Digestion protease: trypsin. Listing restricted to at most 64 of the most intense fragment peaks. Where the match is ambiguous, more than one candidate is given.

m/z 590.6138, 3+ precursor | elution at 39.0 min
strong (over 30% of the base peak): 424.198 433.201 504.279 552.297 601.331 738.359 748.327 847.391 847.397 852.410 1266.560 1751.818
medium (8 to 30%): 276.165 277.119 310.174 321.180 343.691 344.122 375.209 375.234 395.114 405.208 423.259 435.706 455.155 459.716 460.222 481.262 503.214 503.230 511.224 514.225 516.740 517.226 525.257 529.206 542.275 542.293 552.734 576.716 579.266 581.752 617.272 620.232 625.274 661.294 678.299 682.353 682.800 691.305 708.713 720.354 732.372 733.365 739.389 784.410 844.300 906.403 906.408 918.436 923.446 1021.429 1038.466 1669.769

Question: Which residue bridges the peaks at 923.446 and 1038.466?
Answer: It works out to 115.020, which fits aspartate (D) (residue mass 115.027).

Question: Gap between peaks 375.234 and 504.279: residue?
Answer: Observed 129.045, residue mass 129.043, matched to glutamate (E).

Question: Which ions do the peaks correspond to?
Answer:
310.17: y2 +YK
423.26: y3 +L
552.30: y4 +E
738.36: y6 +GE
852.41: y7 +N
923.45: y8 +A
1038.47: y9 +D
1266.56: y11 +PM
375.23: b3 +VKF
504.28: b4 +E
601.33: b5 +P
732.37: b6 +M
847.40: b7 +D
424.20: b7++
918.44: b8 +A
459.72: b8++
516.74: b9++ +N
720.35: y6-H2O
906.41: y8-NH3
1021.43: y9-NH3
511.22: y9-NH3++
625.27: y11-NH3++
277.12: internal FE
405.21: internal KFE
529.21: internal PMDAN

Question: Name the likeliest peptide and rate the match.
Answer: VKFEPMDANGEELYK
ID confidence: 0.99
Also possible: none in contention

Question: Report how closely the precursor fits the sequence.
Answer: The computed m/z is 590.6187; the error is therefore -8.2 ppm.

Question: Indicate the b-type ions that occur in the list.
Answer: b3, b4, b5, b6, b7, b8 and b9.

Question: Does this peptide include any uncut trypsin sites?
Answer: Missed sites: 1, after K2.

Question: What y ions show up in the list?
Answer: y2, y3, y4, y6, y7, y8, y9 and y11.